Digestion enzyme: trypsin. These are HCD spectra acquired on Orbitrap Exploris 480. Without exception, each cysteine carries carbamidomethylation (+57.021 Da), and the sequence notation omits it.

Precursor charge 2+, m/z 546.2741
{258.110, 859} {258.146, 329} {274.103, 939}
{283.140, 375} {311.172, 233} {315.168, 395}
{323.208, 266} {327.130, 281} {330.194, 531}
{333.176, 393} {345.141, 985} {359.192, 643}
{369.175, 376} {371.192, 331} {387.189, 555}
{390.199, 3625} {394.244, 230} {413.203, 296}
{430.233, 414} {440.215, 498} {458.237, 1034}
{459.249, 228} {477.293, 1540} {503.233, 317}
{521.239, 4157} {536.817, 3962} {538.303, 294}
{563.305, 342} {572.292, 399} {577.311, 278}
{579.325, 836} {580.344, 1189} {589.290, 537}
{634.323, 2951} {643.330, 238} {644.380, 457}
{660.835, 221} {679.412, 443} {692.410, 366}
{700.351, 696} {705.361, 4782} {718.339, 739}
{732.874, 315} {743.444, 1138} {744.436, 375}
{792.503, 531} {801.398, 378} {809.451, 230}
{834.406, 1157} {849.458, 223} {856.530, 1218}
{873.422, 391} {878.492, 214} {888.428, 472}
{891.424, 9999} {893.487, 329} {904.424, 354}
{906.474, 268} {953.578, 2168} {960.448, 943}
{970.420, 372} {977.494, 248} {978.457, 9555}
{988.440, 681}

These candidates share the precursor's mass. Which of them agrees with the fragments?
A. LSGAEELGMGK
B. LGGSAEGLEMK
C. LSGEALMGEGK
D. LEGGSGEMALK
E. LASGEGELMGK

C. Compare the matched b and y ions: 7 for A, 3 for B, 10 for C, 1 for D and 4 for E.

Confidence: 0.99
Peak annotations:
- internal GEA, 258.110
- b3, 258.146
- internal SGE, 274.103
- y3-H2O, 315.168
- y3, 333.176
- internal SGEA, 345.141
- a4, 359.192
- b4-H2O, 369.175
- internal GEAL, 371.192
- b4, 387.189
- y4, 390.199
- b5-H2O, 440.215
- y5-H2O, 503.233
- y5, 521.239
- y6, 634.323
- y7, 705.361
- y8, 834.406
- y9-H2O, 873.422
- y9, 891.424
- y10-H2O, 960.448
- y10, 978.457